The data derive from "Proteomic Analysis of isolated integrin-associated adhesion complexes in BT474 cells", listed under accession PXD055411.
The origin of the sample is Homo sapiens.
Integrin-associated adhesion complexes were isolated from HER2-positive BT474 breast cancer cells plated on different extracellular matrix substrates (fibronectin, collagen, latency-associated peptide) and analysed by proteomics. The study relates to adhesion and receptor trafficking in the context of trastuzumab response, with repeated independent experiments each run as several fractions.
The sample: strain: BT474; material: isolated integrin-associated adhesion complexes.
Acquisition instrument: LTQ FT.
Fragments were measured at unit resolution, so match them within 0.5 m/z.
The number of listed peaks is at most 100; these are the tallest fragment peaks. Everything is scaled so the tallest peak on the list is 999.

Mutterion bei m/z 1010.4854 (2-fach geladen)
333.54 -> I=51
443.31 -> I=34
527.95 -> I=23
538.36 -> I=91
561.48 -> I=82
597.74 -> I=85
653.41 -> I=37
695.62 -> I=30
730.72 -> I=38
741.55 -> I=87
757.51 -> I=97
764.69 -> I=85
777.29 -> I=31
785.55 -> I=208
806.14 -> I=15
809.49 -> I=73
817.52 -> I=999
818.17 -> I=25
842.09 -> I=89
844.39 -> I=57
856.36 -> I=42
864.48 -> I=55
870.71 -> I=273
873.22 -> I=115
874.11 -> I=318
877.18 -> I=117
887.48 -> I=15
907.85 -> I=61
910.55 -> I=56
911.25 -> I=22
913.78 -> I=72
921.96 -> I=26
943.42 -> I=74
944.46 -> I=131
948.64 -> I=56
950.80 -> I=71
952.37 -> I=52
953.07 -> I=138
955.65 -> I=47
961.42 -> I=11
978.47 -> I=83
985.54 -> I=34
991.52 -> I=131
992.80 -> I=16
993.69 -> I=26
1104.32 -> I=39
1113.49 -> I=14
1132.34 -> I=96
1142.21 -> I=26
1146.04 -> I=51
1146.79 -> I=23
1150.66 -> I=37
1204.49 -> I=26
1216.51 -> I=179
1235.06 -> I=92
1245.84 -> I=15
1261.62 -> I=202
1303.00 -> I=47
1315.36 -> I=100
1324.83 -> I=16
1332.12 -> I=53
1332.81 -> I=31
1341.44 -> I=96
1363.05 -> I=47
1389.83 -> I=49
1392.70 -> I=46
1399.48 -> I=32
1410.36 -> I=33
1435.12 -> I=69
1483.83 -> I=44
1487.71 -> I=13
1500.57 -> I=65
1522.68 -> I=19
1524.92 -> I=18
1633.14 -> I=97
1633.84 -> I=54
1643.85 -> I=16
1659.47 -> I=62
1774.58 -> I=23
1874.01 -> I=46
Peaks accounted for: 757.51: y6, 870.71: y7, 1146.79: y9, 1261.62: y10, 1332.81: y11, 1389.83: y12, 695.62: y12 2+, 1633.84: y14, 817.52: y14 2+, 874.11: y15 2+, 1150.66: b10, 1874.01: b16, 741.55: b7-H2O, 856.36: b8-H2O, 1392.70: b12-H2O
Proposed sequence: SWLPM[Oxidation]GADYIIM[Oxidation]NYSVK
Assignment confidence: 0.80
Alternatives: SWLP[Oxidation]MGADYIIM[Oxidation]NYSVK, probability 0.20
The doubt is over which residue is modified.
Source protein: START domain-containing protein 10 (STARD10, Q9Y365)